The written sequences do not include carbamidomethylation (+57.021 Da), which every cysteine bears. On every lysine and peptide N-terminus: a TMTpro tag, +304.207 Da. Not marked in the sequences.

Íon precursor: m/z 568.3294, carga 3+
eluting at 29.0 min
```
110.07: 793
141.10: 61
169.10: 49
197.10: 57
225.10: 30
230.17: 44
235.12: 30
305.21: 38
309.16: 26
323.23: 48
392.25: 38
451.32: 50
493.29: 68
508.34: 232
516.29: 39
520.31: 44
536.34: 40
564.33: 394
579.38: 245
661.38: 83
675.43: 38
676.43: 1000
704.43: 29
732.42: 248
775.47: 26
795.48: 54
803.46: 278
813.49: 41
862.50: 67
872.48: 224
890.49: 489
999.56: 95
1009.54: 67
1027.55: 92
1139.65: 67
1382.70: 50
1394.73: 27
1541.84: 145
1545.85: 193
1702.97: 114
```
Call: STAPAASHPAGK
ID confidence: high
Could also be: none
Elemental formula: C62[13C]14H125N17[15N]4O22
Calculated mass: 1701.9659 Da
Precursor error: +0.3 ppm
Protein's organism: Rattus norvegicus
Precursor neutral mass: 1701.966 Da
Fragment ions: 110.07 (imm(H)); 141.10 (AP-CO internal); 169.10 (AP internal); 197.10 (SH-CO internal); 225.10 (SH internal); 235.12 (HP internal); 305.21 (cleaved tag); 392.25 (b1); 451.32 (y1); 493.29 (b2); 508.34 (y2); 536.34 (a3); 564.33 (b3); 579.38 (y3); 661.38 (b4); 676.43 (y4); 704.43 (a5); 732.42 (b5); 803.46 (b6); 813.49 (y5); 862.50 (a7); 872.48 (b7-H2O); 890.49 (b7); 999.56 (a8); 1009.54 (b8-H2O); 1027.55 (b8); 1139.65 (y9); 1702.97 (precursor)

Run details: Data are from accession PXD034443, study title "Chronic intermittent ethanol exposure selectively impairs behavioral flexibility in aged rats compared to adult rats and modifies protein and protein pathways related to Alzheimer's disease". Sample: Rattus norvegicus. Sample details: material: hippocampus; time: young adult (8 weeks old at start); tmt mix: ethanol gavage and water gavage rats; fraction: 4. The peptides come from proteins digested with trypsin. MS used: Q Exactive HF.